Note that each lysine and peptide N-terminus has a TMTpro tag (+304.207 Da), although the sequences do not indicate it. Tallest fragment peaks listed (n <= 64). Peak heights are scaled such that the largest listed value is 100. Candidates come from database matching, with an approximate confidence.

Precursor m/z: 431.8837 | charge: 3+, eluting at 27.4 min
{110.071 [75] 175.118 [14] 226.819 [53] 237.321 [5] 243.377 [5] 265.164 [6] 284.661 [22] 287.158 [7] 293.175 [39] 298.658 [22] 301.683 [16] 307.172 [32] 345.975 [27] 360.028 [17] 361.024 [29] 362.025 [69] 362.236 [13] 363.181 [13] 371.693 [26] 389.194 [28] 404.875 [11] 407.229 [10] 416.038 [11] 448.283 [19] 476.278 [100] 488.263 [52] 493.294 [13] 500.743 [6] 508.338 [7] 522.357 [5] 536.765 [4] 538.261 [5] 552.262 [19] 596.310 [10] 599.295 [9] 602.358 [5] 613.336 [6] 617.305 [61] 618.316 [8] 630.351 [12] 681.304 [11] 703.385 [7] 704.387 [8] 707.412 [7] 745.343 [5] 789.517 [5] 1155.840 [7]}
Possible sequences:
* GNHEVMM[Oxidation]R [65%]
* GNHEVM[Oxidation]MR [35%]
Labelled peaks, taking the likeliest candidate:
{110.071 [75][H immonium] 175.118 [14][y1+] 226.819 [53][unassigned] 237.321 [5][unassigned] 243.377 [5][unassigned] 265.164 [6][unassigned] 284.661 [22][unassigned] 287.158 [7][unassigned] 293.175 [39][unassigned] 298.658 [22][b3-NH3++] 301.683 [16][unassigned] 307.172 [32][b3++] 345.975 [27][unassigned] 360.028 [17][unassigned] 361.024 [29][unassigned] 362.025 [69][unassigned] 362.236 [13][b1+] 363.181 [13][b4-NH3++] 371.693 [26][b4++] 389.194 [28][y3-CH4SO+] 404.875 [11][unassigned] 407.229 [10][unassigned] 416.038 [11][unassigned] 448.283 [19][a2+] 476.278 [100][b2+] 488.263 [52][y4-CH4SO+] 493.294 [13][unassigned] 500.743 [6][unassigned] 508.338 [7][unassigned] 522.357 [5][unassigned] 536.765 [4][unassigned] 538.261 [5][unassigned] 552.262 [19][y4+] 596.310 [10][b3-NH3+] 599.295 [9][unassigned] 602.358 [5][unassigned] 613.336 [6][b3+] 617.305 [61][y5-CH4SO+] 618.316 [8][unassigned] 630.351 [12][unassigned] 681.304 [11][y5+] 703.385 [7][unassigned] 704.387 [8][unassigned] 707.412 [7][unassigned] 745.343 [5][unassigned] 789.517 [5][unassigned] 1155.840 [7][unassigned]}

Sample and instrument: Proteins were digested with trypsin. Which instrument? Orbitrap Fusion Lumos.